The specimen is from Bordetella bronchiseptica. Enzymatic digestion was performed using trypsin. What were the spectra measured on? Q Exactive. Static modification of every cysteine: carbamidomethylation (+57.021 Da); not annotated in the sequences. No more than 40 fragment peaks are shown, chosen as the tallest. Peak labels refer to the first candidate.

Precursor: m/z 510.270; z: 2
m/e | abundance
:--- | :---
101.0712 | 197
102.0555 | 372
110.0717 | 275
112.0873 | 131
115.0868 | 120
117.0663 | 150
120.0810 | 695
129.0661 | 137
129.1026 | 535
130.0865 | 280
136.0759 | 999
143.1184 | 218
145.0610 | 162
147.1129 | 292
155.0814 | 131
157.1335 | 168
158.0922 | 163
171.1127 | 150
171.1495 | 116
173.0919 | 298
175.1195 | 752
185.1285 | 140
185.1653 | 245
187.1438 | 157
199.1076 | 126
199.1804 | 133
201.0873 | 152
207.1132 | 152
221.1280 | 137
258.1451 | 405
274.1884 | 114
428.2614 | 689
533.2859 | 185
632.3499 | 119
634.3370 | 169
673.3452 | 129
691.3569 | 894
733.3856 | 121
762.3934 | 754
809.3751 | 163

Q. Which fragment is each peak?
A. [(175.1195, "y1 +R"), (274.1884, "y2 +V"), (533.2859, "y4 +MQ"), (634.3370, "y5 +T"), (691.3569, "y6 +G"), (762.3934, "y7 +A"), (145.0610, "b2 +SG"), (258.1451, "b3 +L"), (158.0922, "y1-NH3"), (673.3452, "y6-H2O"), (117.0663, "a2"), (101.0712, "imm. Q"), (112.0873, "imm. R-NH3")]

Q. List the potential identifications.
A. SGLAGTMQVR - 99%

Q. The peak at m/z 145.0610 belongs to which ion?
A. The annotation at m/z 145.0610 is b2, which stands for the first 2 residues (SG), charge 1+.

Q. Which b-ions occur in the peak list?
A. b2 and b3.